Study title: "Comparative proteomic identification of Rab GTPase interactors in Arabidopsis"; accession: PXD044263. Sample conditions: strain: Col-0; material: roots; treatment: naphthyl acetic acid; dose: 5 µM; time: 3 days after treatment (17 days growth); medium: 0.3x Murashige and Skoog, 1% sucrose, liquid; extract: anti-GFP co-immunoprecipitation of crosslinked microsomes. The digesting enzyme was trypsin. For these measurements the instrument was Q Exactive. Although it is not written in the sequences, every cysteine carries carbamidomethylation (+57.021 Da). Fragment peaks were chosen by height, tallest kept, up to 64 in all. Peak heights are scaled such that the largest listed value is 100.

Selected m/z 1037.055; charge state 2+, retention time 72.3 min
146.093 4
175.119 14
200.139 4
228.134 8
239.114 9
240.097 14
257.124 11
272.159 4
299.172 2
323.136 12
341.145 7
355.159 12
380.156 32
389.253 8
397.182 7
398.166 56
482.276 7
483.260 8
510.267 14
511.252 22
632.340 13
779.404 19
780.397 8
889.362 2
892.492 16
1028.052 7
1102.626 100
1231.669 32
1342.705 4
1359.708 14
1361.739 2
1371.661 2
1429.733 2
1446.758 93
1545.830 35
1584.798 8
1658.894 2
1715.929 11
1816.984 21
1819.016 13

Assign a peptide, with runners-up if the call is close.
QQTGLVSQEPILFNETIR
Reliability: 99%

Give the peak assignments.
y1 +R 175.119; y3 +TI 389.253; y5 +NE 632.340; y6 +F 779.404; y7 +L 892.492; y9 +PI 1102.626; y10 +E 1231.669; y12 +SQ 1446.758; y13 +V 1545.830; y14 +L 1658.894; y15 +G 1715.929; y16 +T 1816.984; b2 +QQ 257.124; y11-NH3 1342.705; y12-NH3 1429.733; b2-H2O 239.114; b2-NH3 240.097; b3-NH3 341.145; b4-H2O 397.182; b4-NH3 398.166; b5-H2O 510.267; b5-NH3 511.252; precursor-H2O 2+ 1028.052; int. TGL 272.159; int. QEP 355.159

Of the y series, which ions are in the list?
y1, y3, y5, y6, y7, y9, y10, y12, y13, y14, y15 and y16.

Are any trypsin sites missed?
The peptide contains none.

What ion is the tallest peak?
m/z: 1102.626 | Ion: y9 | Description: the last 9 residues (PILFNETIR), charge 1+